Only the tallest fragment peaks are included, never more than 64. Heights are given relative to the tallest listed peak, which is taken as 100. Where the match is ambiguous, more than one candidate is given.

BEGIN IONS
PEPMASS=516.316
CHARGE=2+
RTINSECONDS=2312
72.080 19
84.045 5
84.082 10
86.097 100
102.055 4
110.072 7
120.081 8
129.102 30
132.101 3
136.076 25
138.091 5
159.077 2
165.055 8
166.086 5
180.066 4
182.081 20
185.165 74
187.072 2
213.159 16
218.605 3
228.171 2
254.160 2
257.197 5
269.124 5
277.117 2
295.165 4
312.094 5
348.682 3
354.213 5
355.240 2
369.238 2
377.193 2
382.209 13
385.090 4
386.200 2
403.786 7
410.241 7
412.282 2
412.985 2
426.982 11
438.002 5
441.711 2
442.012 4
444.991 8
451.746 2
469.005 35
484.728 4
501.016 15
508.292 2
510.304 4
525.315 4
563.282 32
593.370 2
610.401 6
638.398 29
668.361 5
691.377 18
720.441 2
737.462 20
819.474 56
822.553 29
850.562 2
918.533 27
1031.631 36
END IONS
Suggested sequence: IVKKPGNIY, 99%
Cleavages seen: 6 of 8
Taxon: Homo sapiens
Precursor neutral mass: 1030.617 Da
Fragment matches: immonium V (72.08); immonium K-17 (84.08); immonium L/I (86.10); immonium Y (136.08); y1 (182.08); a2 (185.17); b2 (213.16); int VK (228.17); int KK (257.20); int PGN (269.12); y2 (295.17); b7(2+) (369.24); int PGNI (382.21); y7(2+) (410.24); y5 (563.28); y6 (691.38); b7-17 (720.44); b7 (737.46); y7 (819.47); a8 (822.55); b8 (850.56); y8 (918.53); precursor (1031.63)

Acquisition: Sample species: Homo sapiens. Undigested sample; no protease applied. The instrument in this experiment was orbitrap.